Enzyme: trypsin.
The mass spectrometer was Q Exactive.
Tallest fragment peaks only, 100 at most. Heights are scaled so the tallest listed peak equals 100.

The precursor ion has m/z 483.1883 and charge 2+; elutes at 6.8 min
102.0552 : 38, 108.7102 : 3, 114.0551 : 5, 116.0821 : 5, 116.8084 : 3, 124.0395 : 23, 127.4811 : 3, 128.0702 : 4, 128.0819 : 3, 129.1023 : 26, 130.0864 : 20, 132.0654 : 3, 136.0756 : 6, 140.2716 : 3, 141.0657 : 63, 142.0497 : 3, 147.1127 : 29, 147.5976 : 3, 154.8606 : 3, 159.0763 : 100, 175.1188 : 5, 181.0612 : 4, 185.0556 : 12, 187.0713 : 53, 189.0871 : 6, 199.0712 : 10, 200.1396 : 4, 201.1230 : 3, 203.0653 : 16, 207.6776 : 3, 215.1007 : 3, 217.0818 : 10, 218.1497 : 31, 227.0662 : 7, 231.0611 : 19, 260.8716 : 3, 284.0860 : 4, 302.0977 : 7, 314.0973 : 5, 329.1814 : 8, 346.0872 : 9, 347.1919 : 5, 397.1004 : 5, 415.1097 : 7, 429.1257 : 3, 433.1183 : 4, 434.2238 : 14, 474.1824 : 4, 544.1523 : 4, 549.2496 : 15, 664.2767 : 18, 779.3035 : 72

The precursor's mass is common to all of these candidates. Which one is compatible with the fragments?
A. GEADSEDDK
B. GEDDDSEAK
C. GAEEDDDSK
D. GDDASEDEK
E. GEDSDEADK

B, which is GEDDDSEAK. How many b and y ions match? 3 for A, 9 for B, 1 for C, 1 for D and 5 for E.

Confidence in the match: confident
Fragment ions: a2 159.08, y7 779.30, b2 187.07, immonium E 102.06, y2 218.15, y1 147.11, y1-H2O 129.10, y1-NH3 130.09, int. DD 231.06, y6 664.28, int. DS 203.07, y5 549.25, y4 434.22, int. DS-H2O 185.06, int. SE 217.08, int. SE-H2O 199.07, int. DDD 346.09, y3-H2O 329.18, b3 302.10, int. SE-CO 189.09, y3 347.19, precursor-H2O++ 474.18, y2-H2O 200.14, b3-H2O 284.09, int. DDDS 433.12, y2-NH3 201.12